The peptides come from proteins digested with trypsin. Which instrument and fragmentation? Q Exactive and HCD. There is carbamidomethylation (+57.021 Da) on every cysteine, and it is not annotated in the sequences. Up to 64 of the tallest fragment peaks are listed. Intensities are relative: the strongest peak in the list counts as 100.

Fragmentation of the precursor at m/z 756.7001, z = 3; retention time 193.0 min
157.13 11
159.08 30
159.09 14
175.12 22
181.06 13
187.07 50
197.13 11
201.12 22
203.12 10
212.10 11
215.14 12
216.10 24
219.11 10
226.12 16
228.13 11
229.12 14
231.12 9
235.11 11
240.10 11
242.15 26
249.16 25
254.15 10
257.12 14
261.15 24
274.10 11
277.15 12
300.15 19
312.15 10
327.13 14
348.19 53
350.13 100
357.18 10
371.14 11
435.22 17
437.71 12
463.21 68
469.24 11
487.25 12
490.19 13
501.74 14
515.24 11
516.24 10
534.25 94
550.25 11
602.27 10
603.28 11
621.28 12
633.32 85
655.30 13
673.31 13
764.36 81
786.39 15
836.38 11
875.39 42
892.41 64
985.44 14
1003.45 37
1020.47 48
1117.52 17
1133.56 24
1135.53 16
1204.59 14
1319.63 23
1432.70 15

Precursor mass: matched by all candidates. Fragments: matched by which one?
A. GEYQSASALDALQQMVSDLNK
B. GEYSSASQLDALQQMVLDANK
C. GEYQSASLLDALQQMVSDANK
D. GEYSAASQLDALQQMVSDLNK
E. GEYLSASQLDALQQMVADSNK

The answer is GEYLSASQLDALQQMVADSNK, option E. The b and y ion matches total 3 for A, 3 for B, 14 for C, 3 for D and 18 for E.

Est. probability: 99%
Ion assignments:
159.08 → a2
187.07 → b2
201.12 → internal-LS
203.12 → internal-MV-CO
216.10 → internal-SQ
229.12 → internal-LD
231.12 → internal-MV
242.15 → internal-QL
249.16 → internal-YL-CO
257.12 → internal-QQ
261.15 → y2
274.10 → internal-ADS
277.15 → internal-YL
300.15 → internal-LDA
348.19 → y3
350.13 → b3
357.18 → internal-QLD
435.22 → a4
437.71 → y8-H2O++
463.21 → b4
501.74 → y9-H2O++
516.24 → y5-H2O
534.25 → y5
550.25 → b5
603.28 → b6-H2O
621.28 → b6
633.32 → y6
764.36 → y7
836.38 → b8
875.39 → y8-NH3
892.41 → y8
1003.45 → y9-NH3
1020.47 → y9
1117.52 → b11-H2O
1133.56 → y10
1135.53 → b11
1204.59 → y11
1319.63 → y12
1432.70 → y13